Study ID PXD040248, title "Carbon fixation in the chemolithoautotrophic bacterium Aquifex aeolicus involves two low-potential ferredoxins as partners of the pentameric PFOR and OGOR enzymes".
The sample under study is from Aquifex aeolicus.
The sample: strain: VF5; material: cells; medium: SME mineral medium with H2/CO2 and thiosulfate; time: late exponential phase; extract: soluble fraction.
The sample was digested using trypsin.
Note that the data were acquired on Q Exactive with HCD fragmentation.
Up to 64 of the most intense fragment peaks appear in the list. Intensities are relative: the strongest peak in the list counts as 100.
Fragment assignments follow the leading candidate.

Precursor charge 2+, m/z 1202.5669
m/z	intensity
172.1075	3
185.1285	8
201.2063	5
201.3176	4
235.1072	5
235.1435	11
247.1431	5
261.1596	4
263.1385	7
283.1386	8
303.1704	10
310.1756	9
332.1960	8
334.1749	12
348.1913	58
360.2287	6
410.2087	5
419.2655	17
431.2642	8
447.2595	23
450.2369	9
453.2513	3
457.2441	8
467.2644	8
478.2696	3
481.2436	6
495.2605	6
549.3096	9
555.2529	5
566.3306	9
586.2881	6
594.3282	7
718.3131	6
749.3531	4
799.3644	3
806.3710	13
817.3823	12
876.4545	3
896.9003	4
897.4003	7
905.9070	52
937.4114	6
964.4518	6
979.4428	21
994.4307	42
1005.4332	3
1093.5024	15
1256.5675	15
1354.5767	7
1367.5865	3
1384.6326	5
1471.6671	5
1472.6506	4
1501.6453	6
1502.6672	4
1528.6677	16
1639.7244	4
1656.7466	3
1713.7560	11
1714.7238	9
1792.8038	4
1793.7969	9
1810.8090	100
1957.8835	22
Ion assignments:
ion	m/z
y2 +YK	310.1756
y3 +F	457.2441
y4 +E	586.2881
y5 +Y	749.3531
y6 +G	806.3710
y7 +M	937.4114
y8 +G	994.4307
y9 +V	1093.5024
y10 +Y	1256.5675
y11 +Q	1384.6326
y12 +S	1471.6671
y13 +G	1528.6677
y14 +Q	1656.7466
y15 +G	1713.7560
y16 +P	1810.8090
y16++	905.9070
y17 +F	1957.8835
y17++	979.4428
b2 +LA	185.1285
b3 +Y	348.1913
b4 +V	447.2595
b5 +F	594.3282
b8 +PGQ	876.4545
y11-NH3	1367.5865
y16-H2O	1792.8038
y16-NH3	1793.7969
y16-H2O++	896.9003
y16-NH3++	897.4003
a4	419.2655
a5	566.3306
internal AY	235.1072
internal YV-CO	235.1435
internal VF	247.1431
internal YV	263.1385
internal PGQ	283.1386
internal AYV	334.1749
internal YVF	410.2087
internal AYVF	481.2436
internal PGQGSQ	555.2529
Possible identities: {"LAYVFPGQGSQYVGMGYEFYK": "99%"}
PTMs: none
Intensity explained: 79%
Bond coverage: 18 of 20
Source protein: Malonyl CoA-acyl carrier protein transacylase (fabD, O67041)
Organism: Aquifex aeolicus
Residues whose order the peaks leave open: L1-A2, Y20-K21